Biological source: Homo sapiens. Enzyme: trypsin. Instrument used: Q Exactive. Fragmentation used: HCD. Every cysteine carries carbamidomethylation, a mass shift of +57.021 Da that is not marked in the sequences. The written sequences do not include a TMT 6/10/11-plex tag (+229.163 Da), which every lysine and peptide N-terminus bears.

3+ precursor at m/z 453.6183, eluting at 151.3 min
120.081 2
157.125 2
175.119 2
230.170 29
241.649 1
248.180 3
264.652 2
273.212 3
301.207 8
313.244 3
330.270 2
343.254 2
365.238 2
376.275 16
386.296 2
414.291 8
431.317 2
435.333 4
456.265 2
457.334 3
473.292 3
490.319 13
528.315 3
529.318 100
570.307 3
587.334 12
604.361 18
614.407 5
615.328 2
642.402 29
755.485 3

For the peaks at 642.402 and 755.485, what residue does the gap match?
Subtraction gives 113.083, which matches the residue mass of leucine or isoleucine (L/I) (113.084).

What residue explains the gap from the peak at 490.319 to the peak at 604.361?
Taking the difference yields 114.042, in agreement with asparagine (N), residue mass 114.043.

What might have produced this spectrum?
ALDLLNNK
Assignment confidence: 0.99

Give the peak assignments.
- intact tag, 230.17
- a1, 273.21
- b1, 301.21
- y1, 376.28
- a2, 386.30
- b2, 414.29
- y2-NH3, 473.29
- y2, 490.32
- b3, 529.32
- y3-NH3, 587.33
- y3, 604.36
- a4, 614.41
- b4, 642.40
- b5, 755.49

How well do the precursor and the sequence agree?
Expected m/z 453.6184; deviation -0.3 ppm.

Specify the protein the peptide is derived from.
HEAT repeat-containing protein 1 (HEATR1, Q9H583), residues 1619 to 1626.